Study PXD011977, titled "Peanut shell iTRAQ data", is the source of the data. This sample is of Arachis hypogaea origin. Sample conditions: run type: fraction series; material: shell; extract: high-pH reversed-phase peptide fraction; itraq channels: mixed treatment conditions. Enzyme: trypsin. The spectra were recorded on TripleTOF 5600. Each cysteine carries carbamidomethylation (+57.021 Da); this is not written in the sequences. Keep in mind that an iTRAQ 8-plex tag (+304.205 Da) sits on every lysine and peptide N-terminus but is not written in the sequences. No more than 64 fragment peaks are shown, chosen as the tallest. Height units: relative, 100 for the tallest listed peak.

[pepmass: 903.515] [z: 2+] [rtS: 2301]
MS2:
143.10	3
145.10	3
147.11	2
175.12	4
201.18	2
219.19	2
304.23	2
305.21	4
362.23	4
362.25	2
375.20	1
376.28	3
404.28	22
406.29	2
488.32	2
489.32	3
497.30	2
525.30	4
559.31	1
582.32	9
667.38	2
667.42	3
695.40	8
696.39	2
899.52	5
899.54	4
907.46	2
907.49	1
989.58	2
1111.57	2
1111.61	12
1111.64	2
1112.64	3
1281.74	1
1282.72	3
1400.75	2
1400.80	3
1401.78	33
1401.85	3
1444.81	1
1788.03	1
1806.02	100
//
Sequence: GYGIPDLNLAIAER
Reliability: almost certain, 99%
Modifications: only the fixed ones | Share of listed intensity explained: 57% | Bond coverage: 8 of 13 | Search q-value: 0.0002 | Source protein: Aminotransferase class I/classII large domain-containing protein (Ahy_A07g033648, A0A445CA44) | Organism: Arachis hypogaea | Precursor neutral mass: 1805.015 Da | Residues whose order the peaks leave open: P5-D6, L7-L9, A10-I11, A12-E13
Fragment assignments:
175.12	y1
305.21	whole tag
362.23	b1
375.20	y3
497.30	a2
525.30	b2
559.31	y5
582.32	b3
695.40	b4
899.54	y8
907.49	b6
1111.61	y10
1281.74	y12
1806.02	p